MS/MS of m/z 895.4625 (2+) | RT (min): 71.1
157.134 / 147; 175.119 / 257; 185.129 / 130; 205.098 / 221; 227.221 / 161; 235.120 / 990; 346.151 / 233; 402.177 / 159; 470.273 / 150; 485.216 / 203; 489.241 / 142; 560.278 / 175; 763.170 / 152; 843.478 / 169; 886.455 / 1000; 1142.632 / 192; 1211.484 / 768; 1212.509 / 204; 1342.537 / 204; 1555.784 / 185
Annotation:
* 886.455 = parent-18^2
* 235.120 = b2
* 175.119 = y1
* 346.151 = b3-18
* 1142.632 = y11
* 1555.784 = y15
* 560.278 = y5
* 843.478 = y8
* 157.134 = int AL-28
* 489.241 = y4
* 185.129 = int AL
Assignment: HPEVNAALDAVLAGQER
Assignment confidence: very likely
Formula: C76H124N24O26
Mass error: -0.8 ppm
Intensity explained: 62%
Source protein: histidine kinase (Pden_3938, A1B910)
Location: 52-68
Taxon: Paracoccus denitrificans
Measured neutral mass: 1788.910 Da

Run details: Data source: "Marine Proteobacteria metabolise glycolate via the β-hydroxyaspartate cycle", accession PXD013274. Source organism: Paracoccus denitrificans PD1222. Recorded for this sample: strain: PD1222; material: cells; time: mid-exponential phase; extract: SDS lysate, tryptic peptides (SP3). The enzyme used for digestion was trypsin. These spectra were measured on Q Exactive.